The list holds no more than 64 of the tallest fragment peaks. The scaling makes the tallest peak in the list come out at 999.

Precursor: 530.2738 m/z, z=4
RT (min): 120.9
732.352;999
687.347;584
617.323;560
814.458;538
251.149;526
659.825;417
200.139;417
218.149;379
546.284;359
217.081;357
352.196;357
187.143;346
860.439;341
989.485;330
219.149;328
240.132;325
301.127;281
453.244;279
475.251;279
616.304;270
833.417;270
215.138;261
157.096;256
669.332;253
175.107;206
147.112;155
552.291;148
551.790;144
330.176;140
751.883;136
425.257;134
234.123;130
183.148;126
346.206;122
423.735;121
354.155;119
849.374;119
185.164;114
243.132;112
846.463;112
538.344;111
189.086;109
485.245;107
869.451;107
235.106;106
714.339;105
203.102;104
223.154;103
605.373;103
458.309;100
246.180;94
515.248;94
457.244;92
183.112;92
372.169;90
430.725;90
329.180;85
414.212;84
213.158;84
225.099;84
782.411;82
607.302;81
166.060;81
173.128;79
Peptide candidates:
- TTLHYALSELEKDAAEQAK, 0.99
Modifications: none
Formula: C92H148N24O33
Calculated mass: 2117.0641 Da
Mass error: +1.0 ppm
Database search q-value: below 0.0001
Source protein: Hypoxanthine-guanine phosphoribosyltransferase (HPT1, Q04178)
Location: 117-135
Protein's organism: Saccharomyces cerevisiae
Neutral mass: 2117.066 Da
Order taken from the database: L3-H4, S8-E9
Fragment matches:
732.352;999 (y7)
687.347;584 (b6)
617.323;560 (y6)
814.458;538 (n/a)
251.149;526 (LH internal)
659.825;417 (y12++)
200.139;417 (y2-H2O)
218.149;379 (y2)
546.284;359 (y5)
217.081;357 (SE internal)
352.196;357 (TLH internal)
187.143;346 (TL-CO internal)
860.439;341 (y8)
989.485;330 (y9)
219.149;328 (n/a)
240.132;325 (n/a)
301.127;281 (HY internal)
453.244;279 (b4)
475.251;279 (y4)
616.304;270 (b5)
833.417;270 (y15++)
215.138;261 (TL internal)
157.096;256 (n/a)
669.332;253 (b6-H2O)
175.107;206 (a2)
147.112;155 (y1)
552.291;148 (y10++ isotope)
551.790;144 (y10++)
330.176;140 (n/a)
751.883;136 (y14++)
425.257;134 (n/a)
234.123;130 (n/a)
183.148;126 (n/a)
346.206;122 (y3)
423.735;121 (n/a)
354.155;119 (n/a)
849.374;119 (n/a)
185.164;114 (n/a)
243.132;112 (EL internal)
846.463;112 (n/a)
538.344;111 (n/a)
189.086;109 (SE-CO internal)
485.245;107 (LHYA internal)
869.451;107 (b8-H2O)
235.106;106 (YA internal)
714.339;105 (y7-H2O)
203.102;104 (b2)
223.154;103 (LH-CO internal)
605.373;103 (n/a)
458.309;100 (n/a)
246.180;94 (n/a)
515.248;94 (n/a)
457.244;92 (y4-H2O)
183.112;92 (n/a)
372.169;90 (n/a)
430.725;90 (y8++)
329.180;85 (y3-NH3)
414.212;84 (LHY internal)
213.158;84 (n/a)
225.099;84 (n/a)
782.411;82 (b7-H2O)
607.302;81 (y11-H2O++)
166.060;81 (n/a)
173.128;79 (n/a)

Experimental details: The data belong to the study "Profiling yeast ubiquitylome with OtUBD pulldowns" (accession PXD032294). Species of origin: Saccharomyces cerevisiae. Experimental condition: material: whole cell lysate, affinity pulldown eluate; medium: YPD; time: mid-exponential phase. Proteolysis: trypsin. MS used: Q Exactive.